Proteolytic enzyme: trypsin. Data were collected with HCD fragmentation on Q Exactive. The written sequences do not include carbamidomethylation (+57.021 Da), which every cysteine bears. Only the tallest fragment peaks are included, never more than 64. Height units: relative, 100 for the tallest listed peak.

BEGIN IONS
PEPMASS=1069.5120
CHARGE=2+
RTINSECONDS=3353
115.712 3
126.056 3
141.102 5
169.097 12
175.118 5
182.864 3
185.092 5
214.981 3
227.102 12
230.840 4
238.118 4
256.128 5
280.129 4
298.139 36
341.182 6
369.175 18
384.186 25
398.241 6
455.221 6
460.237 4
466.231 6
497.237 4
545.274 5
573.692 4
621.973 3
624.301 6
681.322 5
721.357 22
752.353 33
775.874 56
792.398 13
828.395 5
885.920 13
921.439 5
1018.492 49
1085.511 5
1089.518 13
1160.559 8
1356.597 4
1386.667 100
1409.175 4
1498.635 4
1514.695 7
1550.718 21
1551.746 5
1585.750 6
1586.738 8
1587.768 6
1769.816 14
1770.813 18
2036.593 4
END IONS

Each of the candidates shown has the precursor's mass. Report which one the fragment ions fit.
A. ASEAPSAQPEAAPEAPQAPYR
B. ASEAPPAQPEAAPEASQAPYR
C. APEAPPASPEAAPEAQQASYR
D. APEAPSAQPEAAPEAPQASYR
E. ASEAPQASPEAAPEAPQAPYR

Answer D: APEAPSAQPEAAPEAPQASYR. The b and y ion matches total 1 for A, 13 for B, 12 for C, 18 for D and 1 for E.

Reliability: high
Ion assignments:
175.118	y1
721.357	y6
792.398	y7
921.439	y8
1018.492	y9
1089.518	y10
545.274	y10^2
1160.559	y11
1386.667	y13
1585.750	y15
1769.816	y17
169.097	b2
298.139	b3
369.175	b4
466.231	b5
624.301	b7
752.353	b8
1514.695	b16
828.395	y16-17^2
280.129	b3-18
141.102	a2
341.182	a4
185.092	PS internal
227.102	PE internal
238.118	APS-18 internal
256.128	APS internal
384.186	PSAQ internal
1770.813	y17 M+1